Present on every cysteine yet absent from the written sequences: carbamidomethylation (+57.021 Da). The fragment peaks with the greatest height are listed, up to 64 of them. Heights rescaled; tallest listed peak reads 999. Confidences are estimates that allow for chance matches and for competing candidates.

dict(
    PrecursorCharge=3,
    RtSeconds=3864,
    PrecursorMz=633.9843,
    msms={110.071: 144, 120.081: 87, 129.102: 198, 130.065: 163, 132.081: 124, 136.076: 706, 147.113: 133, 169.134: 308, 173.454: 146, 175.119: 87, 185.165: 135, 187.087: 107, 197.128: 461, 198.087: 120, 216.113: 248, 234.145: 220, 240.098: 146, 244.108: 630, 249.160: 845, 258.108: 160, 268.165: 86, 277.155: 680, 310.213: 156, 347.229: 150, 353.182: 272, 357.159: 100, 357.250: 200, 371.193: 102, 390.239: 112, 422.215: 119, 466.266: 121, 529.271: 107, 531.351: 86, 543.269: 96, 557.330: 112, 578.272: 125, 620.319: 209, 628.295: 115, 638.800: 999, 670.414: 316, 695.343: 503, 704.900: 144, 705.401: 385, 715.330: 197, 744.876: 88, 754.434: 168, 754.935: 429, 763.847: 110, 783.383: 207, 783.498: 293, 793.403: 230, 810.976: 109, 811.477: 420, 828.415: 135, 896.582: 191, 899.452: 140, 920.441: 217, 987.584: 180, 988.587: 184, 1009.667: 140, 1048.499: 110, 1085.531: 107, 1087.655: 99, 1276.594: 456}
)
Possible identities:
1. GWAPVLPMQHYSMGGIR: high, 99%
Modifications: none; Monoisotopic mass: 1898.9284 Da; Intensity explained: 36%; Bond coverage: 10 of 16; Residues whose order the peaks leave open: G1-W2, P7-M8, S12-I16
Peak identities: {"Imm-H": 110.07, "Imm-Y": 136.08, "y1": 175.12, "a2": 216.11, "b2": 244.11, "APV internal": 268.17, "PVL internal": 310.21, "PMQ internal": 357.16, "y14^3+": 529.27, "y6": 620.32, "y11^2+": 638.80, "y12^2+": 695.34, "y13^2+": 744.88, "y7": 783.38, "y14^2+": 793.40, "y8": 920.44, "y9": 1048.50, "y11": 1276.59}
Further peaks fit a co-eluting peptide: LYIVGAGHVSQQIALLSK, 3+, precursor 633.04. Ions: y1 147.11, y2 234.15, b2 277.16, y3 347.23, b3 390.24, y5 531.35, y9 987.58

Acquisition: Species in the dataset: Sulfurospirillum multivorans and Sulfurospirillum cavolei NBRC 109482. Conditions of this sample: material: cells; extract: crude extract, short SDS gel cleanup. Protein digestion was performed with trypsin. Spectra were acquired by HCD fragmentation; the instrument was Orbitrap Fusion.